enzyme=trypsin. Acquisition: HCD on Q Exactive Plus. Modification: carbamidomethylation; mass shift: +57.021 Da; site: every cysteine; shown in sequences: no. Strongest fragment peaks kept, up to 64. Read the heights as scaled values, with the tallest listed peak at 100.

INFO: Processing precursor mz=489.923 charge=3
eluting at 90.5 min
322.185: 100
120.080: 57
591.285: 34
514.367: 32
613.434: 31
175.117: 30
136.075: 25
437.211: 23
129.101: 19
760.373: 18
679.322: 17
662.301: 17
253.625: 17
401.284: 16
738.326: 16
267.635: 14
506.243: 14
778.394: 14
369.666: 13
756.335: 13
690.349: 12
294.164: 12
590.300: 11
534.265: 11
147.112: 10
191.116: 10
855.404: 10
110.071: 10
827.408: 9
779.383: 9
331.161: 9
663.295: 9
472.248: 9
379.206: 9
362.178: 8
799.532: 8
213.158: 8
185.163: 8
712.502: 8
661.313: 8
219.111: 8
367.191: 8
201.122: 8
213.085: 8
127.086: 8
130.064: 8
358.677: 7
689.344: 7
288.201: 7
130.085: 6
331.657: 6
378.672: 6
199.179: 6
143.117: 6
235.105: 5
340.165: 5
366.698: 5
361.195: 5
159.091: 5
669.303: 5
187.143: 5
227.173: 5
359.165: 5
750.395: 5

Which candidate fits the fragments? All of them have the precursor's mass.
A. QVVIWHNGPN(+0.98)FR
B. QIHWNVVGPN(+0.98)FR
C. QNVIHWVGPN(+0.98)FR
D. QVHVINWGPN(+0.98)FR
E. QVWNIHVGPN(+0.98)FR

B = QIHWNVVGPN(+0.98)FR. Count the b and y ions that match: 7 for A, 12 for B, 9 for C, 7 for D and 10 for E.

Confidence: 99%
Assigned peaks: 175.12 = y1, 322.19 = y2, 437.21 = y3, 219.11 = y3^2+, 534.27 = y4, 267.64 = y4^2+, 591.29 = y5, 690.35 = y6, 379.21 = b3, 679.32 = b5, 340.17 = b5^2+, 778.39 = b6, 361.20 = b3-18, 362.18 = b3-17, 661.31 = b5-18, 662.30 = b5-17, 331.16 = b5-18^2+, 331.66 = b5-17^2+, 760.37 = b6-18, 750.40 = a6, 213.09 = int PN(+0.98), 110.07 = imm H, 120.08 = imm F, 159.09 = imm W